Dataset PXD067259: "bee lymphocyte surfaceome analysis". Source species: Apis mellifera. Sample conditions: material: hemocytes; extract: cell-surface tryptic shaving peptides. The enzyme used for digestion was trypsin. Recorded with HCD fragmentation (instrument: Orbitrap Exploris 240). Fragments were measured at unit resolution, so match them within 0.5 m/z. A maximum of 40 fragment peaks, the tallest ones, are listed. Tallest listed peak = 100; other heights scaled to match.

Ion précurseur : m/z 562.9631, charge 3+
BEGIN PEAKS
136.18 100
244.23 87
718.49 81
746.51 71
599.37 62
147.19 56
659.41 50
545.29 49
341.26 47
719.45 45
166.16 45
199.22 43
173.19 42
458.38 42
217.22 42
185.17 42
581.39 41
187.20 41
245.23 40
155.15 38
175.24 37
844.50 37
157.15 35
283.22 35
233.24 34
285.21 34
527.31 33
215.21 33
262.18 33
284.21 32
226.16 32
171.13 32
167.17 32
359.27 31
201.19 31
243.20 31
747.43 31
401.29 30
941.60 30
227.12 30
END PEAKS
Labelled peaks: 147.19 = y1 +K, 244.23 = y2 +P, 659.41 = y6, 844.50 = y8 +GQ, 941.60 = y9 +P, 401.29 = b3 +RPF, 201.19 = b3(2+), 599.37 = b5 +PT, 746.51 = b6 +F, 581.39 = b5-H2O, 226.16 = a2 or y2-H2O, 747.43 = b6 M+1
Putative IDs: {"RPFPTFPGQGPFNPK": "99%"}
Mods: none
Chemical formula: C81H115N21O19
Mass error: -0.2 ppm
Cleavages seen: 7 of 14
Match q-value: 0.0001
Measured neutral mass: 1685.867 Da